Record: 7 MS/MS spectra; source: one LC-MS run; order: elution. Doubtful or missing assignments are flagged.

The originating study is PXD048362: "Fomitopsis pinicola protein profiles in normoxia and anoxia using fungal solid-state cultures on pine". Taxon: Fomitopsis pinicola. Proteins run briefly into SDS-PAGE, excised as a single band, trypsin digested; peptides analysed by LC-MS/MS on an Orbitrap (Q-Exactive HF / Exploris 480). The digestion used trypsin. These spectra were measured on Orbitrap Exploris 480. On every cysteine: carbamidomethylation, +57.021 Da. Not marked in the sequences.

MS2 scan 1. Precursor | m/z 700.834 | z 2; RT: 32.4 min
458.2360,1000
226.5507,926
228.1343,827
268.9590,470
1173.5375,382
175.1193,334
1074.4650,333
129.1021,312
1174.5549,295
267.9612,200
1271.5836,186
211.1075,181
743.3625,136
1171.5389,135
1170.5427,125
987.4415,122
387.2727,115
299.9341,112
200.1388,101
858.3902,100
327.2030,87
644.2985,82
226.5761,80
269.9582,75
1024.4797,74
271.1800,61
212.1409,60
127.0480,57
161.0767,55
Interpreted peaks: y1 (175.1193), y4 (458.2360), y6 (644.2985), y7 (743.3625), y8 (858.3902), y9 (987.4415), y10 (1074.4650), y11 (1173.5375), b2 (228.1343), b3 (327.2030), b2-NH3 (211.1075), a2 (200.1388)
Candidate sequences:
#1 VQVSEDVADPADR (99%)

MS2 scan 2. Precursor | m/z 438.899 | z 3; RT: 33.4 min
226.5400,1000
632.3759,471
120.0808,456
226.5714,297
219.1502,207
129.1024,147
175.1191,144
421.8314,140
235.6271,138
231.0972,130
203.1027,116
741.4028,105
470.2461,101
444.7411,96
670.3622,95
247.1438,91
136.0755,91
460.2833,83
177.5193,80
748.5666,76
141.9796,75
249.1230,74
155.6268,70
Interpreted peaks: y1 (175.1191), y4 (470.2461), y4^2+ (235.6271), y6 (670.3622), y7 (741.4028), y8^2+ (444.7411), immonium F (120.0808)
Candidate sequences:
#1 VPTEFASLHASR (90%)

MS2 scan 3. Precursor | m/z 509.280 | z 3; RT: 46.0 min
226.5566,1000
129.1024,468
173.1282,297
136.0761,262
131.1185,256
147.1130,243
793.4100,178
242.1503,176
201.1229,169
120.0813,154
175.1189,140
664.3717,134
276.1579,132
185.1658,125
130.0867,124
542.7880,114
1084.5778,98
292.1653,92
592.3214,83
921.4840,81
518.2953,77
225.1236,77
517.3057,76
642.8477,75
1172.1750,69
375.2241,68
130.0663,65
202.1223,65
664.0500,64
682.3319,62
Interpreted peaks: y1 (147.1130), y2 (276.1579), y3 (375.2241), y6 (664.3717), y7 (793.4100), y9 (1084.5778), y9^2+ (542.7880), y10^2+ (592.3214), y11^2+ (642.8477), b2 (242.1503), y1-H2O (129.1024), y1-NH3 (130.0867), y2-NH3^2+ (130.0663), b2-NH3 (225.1236), int(TV-CO) (173.1282), int(TV) (201.1229), int(YK) (292.1653), immonium F (120.0813), immonium Y (136.0761)
Candidate sequences:
#1 LQTVYKEFAAVEK (99%)

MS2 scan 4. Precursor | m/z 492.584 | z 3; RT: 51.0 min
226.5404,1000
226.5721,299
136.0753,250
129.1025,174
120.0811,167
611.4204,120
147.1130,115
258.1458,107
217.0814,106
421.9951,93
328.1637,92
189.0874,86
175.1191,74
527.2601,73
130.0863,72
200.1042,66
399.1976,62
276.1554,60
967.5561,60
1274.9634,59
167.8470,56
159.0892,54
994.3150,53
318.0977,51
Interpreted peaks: y1 (147.1130), y3 (399.1976), y3^2+ (200.1042), y4 (527.2601), y8 (967.5561), b2 (217.0814), y1-H2O (129.1025), y1-NH3 (130.0863), a2 (189.0874), immonium Y (136.0753)
Candidate sequences:
#1 TDYETLLIQHDK (90%)

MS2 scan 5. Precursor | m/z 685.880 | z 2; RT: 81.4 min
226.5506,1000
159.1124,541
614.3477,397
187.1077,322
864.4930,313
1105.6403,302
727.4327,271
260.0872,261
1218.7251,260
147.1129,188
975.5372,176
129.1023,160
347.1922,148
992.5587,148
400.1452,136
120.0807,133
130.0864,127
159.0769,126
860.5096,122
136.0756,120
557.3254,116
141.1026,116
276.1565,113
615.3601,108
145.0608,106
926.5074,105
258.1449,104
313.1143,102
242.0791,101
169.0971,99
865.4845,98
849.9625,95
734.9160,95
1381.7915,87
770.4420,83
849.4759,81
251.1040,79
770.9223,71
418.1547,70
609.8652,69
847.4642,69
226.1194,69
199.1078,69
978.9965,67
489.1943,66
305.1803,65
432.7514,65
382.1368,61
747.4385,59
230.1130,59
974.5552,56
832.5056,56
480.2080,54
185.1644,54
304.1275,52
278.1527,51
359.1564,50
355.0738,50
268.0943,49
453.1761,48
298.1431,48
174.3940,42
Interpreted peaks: y1 (147.1129), y3 (305.1803), y7 (747.4385), y8 (860.5096), b2 (169.0971), b3 (298.1431), y1-H2O (129.1023), y1-NH3 (130.0864), a2 (141.1026)
Candidate sequences:
#1 APENVLSLLEASK (65%)
#2 APENVLSLIEASK (20%)
Mass alone cannot separate the I and L versions.
Likely interfering peptide: VSGDSAASYLLQHIGPLAEK (3+), giving b2 (187.1077), y2 (276.1565), y3 (347.1922), b4 (359.1564), y5 (557.3254), y6 (614.3477), y7 (727.4327), y8 (864.4930), y9 (992.5587), y10 (1105.6403), y11 (1218.7251), y12 (1381.7915)

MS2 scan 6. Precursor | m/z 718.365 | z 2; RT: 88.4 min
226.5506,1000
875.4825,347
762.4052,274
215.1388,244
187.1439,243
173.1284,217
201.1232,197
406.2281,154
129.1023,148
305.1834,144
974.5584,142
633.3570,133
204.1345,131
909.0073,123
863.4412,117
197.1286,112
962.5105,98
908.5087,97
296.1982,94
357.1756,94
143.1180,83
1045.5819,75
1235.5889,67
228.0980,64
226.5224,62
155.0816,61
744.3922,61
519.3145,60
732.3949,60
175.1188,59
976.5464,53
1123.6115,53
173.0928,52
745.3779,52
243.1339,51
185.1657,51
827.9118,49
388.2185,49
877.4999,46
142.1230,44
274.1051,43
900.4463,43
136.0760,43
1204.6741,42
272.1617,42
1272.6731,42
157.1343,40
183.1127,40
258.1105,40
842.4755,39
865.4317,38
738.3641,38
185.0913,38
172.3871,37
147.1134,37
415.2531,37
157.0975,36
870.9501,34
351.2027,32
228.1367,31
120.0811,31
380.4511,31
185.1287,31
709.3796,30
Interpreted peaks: y1 (175.1188), y7 (732.3949), y8 (863.4412), y9 (962.5105), y12 (1235.5889), b2 (201.1232), b2-H2O (183.1127), a2 (173.1284)
Candidate sequences:
#1 SLSDAVMQALSSAR (90%)
Likely interfering peptide: LTVTASSTTSGTAVIENLTTGK (3+), giving y1 (147.1134), y2 (204.1345), b2 (215.1388), y3 (305.1834), y4 (406.2281), b4 (415.2531), y5 (519.3145), y6 (633.3570), y8 (875.4825), y10 (1045.5819)

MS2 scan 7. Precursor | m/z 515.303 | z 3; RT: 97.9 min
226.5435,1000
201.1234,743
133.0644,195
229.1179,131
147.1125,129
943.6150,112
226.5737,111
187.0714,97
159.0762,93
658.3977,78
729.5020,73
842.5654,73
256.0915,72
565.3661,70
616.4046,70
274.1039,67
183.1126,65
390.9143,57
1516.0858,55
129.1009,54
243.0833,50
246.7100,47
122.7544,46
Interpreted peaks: y1 (147.1125), y5 (616.4046), y7 (842.5654), y8 (943.6150), y10^2+ (565.3661), y12^2+ (658.3977), b2 (229.1179), y1-H2O (129.1009), a2 (201.1234), int(AS) (159.0762), int(DA) (187.0714), int(DAS-H2O) (256.0915), int(DAS) (274.1039)
Candidate sequences:
#1 DLDASVTLLKDILK (90%)